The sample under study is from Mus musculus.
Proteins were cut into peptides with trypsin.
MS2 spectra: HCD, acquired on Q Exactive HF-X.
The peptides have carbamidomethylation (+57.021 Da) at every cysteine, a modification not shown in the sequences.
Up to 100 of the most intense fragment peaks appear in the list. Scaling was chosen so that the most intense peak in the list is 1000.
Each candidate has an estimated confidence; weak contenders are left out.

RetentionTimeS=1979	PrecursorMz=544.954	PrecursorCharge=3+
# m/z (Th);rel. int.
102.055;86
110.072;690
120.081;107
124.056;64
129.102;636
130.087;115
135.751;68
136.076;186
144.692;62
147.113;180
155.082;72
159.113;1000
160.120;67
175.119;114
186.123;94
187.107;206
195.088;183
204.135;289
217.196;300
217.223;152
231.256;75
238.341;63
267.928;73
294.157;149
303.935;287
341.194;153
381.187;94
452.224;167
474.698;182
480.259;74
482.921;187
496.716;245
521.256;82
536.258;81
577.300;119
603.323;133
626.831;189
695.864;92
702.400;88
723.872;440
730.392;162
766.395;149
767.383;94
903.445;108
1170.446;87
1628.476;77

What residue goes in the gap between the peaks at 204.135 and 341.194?
Gap: 137.059 | Match: histidine (H) | Residue mass: 137.059

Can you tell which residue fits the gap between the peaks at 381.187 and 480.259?
The residue mass of valine (V) is 99.068, which matches the gap of 99.072.

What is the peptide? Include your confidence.
SVGHVLHHYYVHGK
Match confidence: high
Lower-ranked matches: n/a

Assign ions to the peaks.
Imm-H at 110.072 | y1-18 at 129.102 | y1-17 at 130.087 | Imm-Y at 136.076 | y1 at 147.113 | a2 at 159.113 | y2-18 at 186.123 | b2 at 187.107 | internal GH at 195.088 | y2 at 204.135 | internal VGH at 294.157 | y3 at 341.194 | b4 at 381.187 | y7^2 at 452.224 | b5 at 480.259 | y9^2 at 577.300 | y5 at 603.323 | y10^2 at 626.831 | a7 at 702.400 | y12^2 at 723.872 | b7 at 730.392 | y6 at 766.395 | y7 at 903.445

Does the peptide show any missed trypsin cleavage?
Missed sites: 0.

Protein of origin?
Synaptic plasticity regulator PANTS (Q3U595), residues 25 to 38; number of other genes with the same peptide: 2.